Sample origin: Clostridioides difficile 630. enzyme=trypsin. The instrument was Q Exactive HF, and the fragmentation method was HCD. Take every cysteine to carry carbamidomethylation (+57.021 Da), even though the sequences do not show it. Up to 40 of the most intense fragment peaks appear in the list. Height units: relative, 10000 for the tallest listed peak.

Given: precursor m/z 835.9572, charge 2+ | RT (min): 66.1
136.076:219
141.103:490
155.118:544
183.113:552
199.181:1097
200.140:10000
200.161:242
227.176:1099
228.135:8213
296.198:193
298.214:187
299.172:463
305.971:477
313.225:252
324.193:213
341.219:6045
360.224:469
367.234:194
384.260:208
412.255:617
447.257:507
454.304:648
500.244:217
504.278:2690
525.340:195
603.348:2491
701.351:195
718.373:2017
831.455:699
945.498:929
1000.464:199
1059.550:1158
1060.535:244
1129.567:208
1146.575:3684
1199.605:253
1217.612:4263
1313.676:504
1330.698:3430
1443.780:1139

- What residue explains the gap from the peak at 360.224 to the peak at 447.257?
  Here the gap is 87.033, a match for serine (S) with its residue mass of 87.032.

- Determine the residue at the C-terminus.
  Lysine, i.e. K.

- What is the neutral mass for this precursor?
  The expression (m/z − 1.00728) × 2 evaluates to 1669.900 Da.

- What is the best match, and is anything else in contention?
  NIILASNNLDVGSNVK (very strong)

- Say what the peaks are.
  199.181 [II-28 internal], 200.140 [a2], 227.176 [II internal], 228.135 [b2], 298.214 [ILA internal], 313.225 [a3], 324.193 [b3-17], 341.219 [b3], 360.224 [y3], 447.257 [y4], 454.304 [b4], 504.278 [y5], 525.340 [b5], 603.348 [y6], 701.351 [y7-17], 718.373 [y7], 831.455 [y8], 945.498 [y9], 1059.550 [y10], 1146.575 [y11], 1199.605 [y12-18], 1217.612 [y12], 1313.676 [y13-17], 1330.698 [y13], 1443.780 [y14]

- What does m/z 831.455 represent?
  The peak at m/z 831.455 is y8: the last 8 residues (LDVGSNVK), charge 1+.

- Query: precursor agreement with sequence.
  From the calculated m/z, 835.9572, an error of 0.0 ppm follows.